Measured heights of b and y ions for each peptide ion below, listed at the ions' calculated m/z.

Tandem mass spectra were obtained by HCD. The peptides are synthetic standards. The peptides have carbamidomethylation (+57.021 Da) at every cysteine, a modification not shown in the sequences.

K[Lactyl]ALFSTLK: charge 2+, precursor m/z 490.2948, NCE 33
147.113 [60.30] <y1>
260.197 [49.22] <y2>
272.160 [46.80] <b2>
361.245 [18.95] <y3>
385.245 [48.66] <b3>
448.277 [41.21] <y4>
532.313 [6.43] <b4>
595.345 [50.78] <y5>
708.429 [100.00] <y6>
779.466 [77.88] <y7>

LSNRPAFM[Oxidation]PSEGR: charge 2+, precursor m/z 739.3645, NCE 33
175.119 [29.30] <y1>
201.123 [9.92] <b2>
232.140 [100.00] <y2>
361.183 [5.37] <y3>
467.234 [5.67] <b8^2>
471.267 [71.00] <b4>
504.234 [12.43] <y9^2>
545.268 [38.09] <y5>
582.285 [5.52] <y10^2>
639.357 [5.90] <b6>
692.303 [5.20] <y6>
786.426 [18.76] <b7>
839.372 [6.64] <y7>
933.461 [18.15] <b8>
1007.461 [40.53] <y9>
1246.589 [15.26] <b11>

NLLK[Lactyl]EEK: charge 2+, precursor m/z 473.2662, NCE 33
147.113 [24.49] <y1>
228.134 [22.13] <b2>
276.155 [16.58] <y2>
341.218 [8.80] <b3>
359.703 [4.51] <y5^2>
405.198 [16.77] <y3>
416.245 [1.62] <y6^2>
605.314 [65.09] <y4>
718.398 [100.00] <y5>
831.482 [6.50] <y6>

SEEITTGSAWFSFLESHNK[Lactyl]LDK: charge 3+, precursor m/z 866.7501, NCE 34
147.113 [21.61] <y1>
217.082 [100.00] <b2>
262.140 [15.83] <y2>
346.124 [73.68] <b3>
459.209 [6.79] <b4>
575.340 [7.12] <y4>
689.383 [13.18] <y5>
695.354 [5.68] <y11^2>
826.442 [8.67] <y6>
913.474 [27.42] <y7>
969.473 [11.90] <y16^2>
1042.516 [14.82] <y8>
1155.600 [19.92] <y9>
1302.669 [13.98] <y10>
1389.701 [30.64] <y11>
1536.769 [22.71] <y12>